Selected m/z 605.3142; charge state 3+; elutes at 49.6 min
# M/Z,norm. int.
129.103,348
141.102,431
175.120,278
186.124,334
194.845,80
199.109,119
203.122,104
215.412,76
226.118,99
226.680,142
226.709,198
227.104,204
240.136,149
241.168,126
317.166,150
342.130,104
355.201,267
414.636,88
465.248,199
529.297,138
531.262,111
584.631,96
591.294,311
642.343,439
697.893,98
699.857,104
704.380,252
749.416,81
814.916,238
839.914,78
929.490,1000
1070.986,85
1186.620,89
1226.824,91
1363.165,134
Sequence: (+57.02)-KMVDPEKPQLGMIDR 0.60; or K(+57.02)MVDPEKPQLGMIDR 0.30
The fragments leave the site open.
Protein's organism: Homo sapiens
Fragment ions for the leading candidate:
mz,ion
175.120,y1
591.294,y5
704.380,y6
929.490,y8
465.248,y8^2
529.297,y9^2
1186.620,y10
642.343,y11^2
699.857,y12^2
814.916,y14^2
186.124,b1
317.166,b2
531.262,b4
199.109,internal PE-28
226.118,internal PQ
227.104,internal PE
342.130,internal DPE
355.201,internal PEK

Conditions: Taxonomy: Homo sapiens. Sample details: strain: HEK293T; material: nuclear extract; extract: pull-down with biotinylated G4-containing core promoter DNA; treatment: vehicle (DMSO). Enzymatic digestion was performed using trypsin. Acquired on Orbitrap Exploris 480 with HCD.